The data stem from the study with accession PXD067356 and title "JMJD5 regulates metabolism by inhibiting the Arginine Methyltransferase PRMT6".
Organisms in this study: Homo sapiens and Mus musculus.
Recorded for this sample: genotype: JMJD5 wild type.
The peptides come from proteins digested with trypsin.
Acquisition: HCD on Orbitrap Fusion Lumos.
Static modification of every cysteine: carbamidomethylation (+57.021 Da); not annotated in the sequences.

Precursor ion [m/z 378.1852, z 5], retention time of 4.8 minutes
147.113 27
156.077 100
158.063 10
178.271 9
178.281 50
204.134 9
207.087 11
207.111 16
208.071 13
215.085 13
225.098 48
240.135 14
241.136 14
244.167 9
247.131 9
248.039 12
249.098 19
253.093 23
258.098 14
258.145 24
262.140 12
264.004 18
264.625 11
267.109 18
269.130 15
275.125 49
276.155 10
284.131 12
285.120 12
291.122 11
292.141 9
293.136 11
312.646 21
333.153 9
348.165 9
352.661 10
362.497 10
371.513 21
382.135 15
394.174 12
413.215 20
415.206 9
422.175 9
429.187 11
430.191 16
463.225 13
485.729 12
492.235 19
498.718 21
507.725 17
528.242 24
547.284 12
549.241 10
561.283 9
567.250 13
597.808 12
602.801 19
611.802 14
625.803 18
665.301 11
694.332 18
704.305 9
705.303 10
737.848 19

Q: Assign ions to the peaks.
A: 147.113 -> y1 +K; 276.155 -> y2 +E; 413.215 -> y3 +H; 207.111 -> y3++; 528.242 -> y4 +D; 264.625 -> y4++; 665.301 -> y5 +H; 333.153 -> y5++; 225.098 -> b2 +SH; 312.646 -> b5++ +RQD; 348.165 -> b6++ +A; 561.283 -> b10++; 611.802 -> b11++ +T; 737.848 -> b13++ +HD; 492.235 -> b13+++; 258.145 -> y2-H2O; 207.087 -> b2-H2O; 602.801 -> b11-H2O++; 382.135 -> int. DHE

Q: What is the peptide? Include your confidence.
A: {"SHRQDAARQATHDHEK": "99%"}

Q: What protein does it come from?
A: High mobility group protein 20A (HMG20A, Q9NP66, Homo sapiens), residues 191 to 206; number of other genes with the same peptide: 1.

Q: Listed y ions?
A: y1, y2, y3, y4 and y5.